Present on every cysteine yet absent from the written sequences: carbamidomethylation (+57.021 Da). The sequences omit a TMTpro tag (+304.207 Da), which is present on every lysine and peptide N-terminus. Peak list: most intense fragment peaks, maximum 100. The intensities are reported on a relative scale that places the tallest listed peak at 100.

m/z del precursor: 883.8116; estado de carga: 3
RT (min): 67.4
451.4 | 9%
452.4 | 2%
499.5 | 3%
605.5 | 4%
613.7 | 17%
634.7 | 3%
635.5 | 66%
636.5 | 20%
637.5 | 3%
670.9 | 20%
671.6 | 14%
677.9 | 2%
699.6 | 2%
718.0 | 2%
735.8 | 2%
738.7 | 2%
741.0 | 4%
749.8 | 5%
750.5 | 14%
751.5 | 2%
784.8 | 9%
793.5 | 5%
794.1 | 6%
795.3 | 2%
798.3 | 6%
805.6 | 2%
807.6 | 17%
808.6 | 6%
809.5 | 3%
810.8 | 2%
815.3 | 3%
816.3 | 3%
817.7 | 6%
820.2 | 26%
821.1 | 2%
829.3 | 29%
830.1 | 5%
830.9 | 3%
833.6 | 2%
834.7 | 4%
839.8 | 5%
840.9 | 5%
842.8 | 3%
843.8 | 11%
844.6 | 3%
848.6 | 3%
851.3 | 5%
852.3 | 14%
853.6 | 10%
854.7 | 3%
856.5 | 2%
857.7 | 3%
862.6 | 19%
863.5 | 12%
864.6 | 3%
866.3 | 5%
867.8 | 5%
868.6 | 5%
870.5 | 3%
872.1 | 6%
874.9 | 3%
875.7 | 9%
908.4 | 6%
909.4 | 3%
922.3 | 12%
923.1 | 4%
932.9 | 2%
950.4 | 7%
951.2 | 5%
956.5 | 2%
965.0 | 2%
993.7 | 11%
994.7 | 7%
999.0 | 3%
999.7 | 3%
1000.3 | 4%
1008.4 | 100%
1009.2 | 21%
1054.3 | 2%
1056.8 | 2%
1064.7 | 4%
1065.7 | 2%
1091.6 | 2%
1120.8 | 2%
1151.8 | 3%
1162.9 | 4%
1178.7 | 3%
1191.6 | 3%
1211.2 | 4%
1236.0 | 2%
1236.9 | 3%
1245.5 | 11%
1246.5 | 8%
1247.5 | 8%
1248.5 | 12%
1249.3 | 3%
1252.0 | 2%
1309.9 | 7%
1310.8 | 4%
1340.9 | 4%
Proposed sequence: KMEIDDGTSAWGDPSK
Assignment confidence: near certain
Monoisotopic mass: 2648.3938 Da
Matched intensity: 50%
Bonds covered: 9 of 15
Source protein: Trinucleotide repeat-containing gene 6A protein (TNRC6A, Q8NDV7)
Organism: Homo sapiens
Stretches of unproven order: K1-M2, E3-D5, G7-S9, P14-S15
Explained peaks:
y1 451.4
y1 13C 452.4
b5++ 613.7
y3 635.5
y3 13C 636.5
b6++ 670.9
y4 750.5
y4 13C 751.5
b9-H2O++ 784.8
y5 807.6
y5 13C 808.6
b10-H2O++ 820.2
b10++ 829.3
b2 868.6
b11++ 922.3
y6 993.7
y6 13C 994.7
b13++ 1008.4
y7 1064.7
y7 13C 1065.7
b6 1340.9

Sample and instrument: The sample under study is from Homo sapiens. Sample conditions: strain: Ramos; material: cells. Proteolysis: trypsin. MS2 fragmentation method: CID. Low-resolution MS/MS; allow 0.5 m/z on fragment masses.